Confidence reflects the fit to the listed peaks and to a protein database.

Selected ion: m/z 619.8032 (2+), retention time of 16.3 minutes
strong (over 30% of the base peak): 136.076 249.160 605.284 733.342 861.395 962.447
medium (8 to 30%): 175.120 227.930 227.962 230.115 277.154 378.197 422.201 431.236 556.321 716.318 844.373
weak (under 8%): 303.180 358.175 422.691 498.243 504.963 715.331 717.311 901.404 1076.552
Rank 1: YLTQQC[Propionamide]GAQR
How sure: 90%
Modified residues: propionamide on C6 | Calculated monoisotopic mass: 1237.5874 Da | Precursor mass error: +3.6 ppm | Intensity explained: 85% | Backbone bonds with an ion: 7 of 9 | Protein match: Carboxymethylenebutenolidase homolog (Cmbl, G5B709) | Location: 116-125 | Residues whose order the peaks leave open: Y1-L2, G7-A8
Labelled peaks: y1 = 175.12, y2 = 303.18, y4 = 431.24, y5 = 605.28, y6 = 733.34, y7 = 861.40, y8 = 962.45, b2 = 277.15, b3 = 378.20, y6-NH3 = 716.32, y7-NH3 = 844.37, y7-NH3^2+ = 422.69, a2 = 249.16, int TQ = 230.12, int TQQ = 358.18, imm Y = 136.08

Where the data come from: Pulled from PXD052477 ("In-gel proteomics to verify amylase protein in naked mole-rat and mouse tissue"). Species in the dataset: Mus musculus and Heterocephalus glaber. Sample details: extract: in-gel tryptic digest. Proteins were subjected to digestion with trypsin. Setup: Orbitrap Exploris 480, HCD.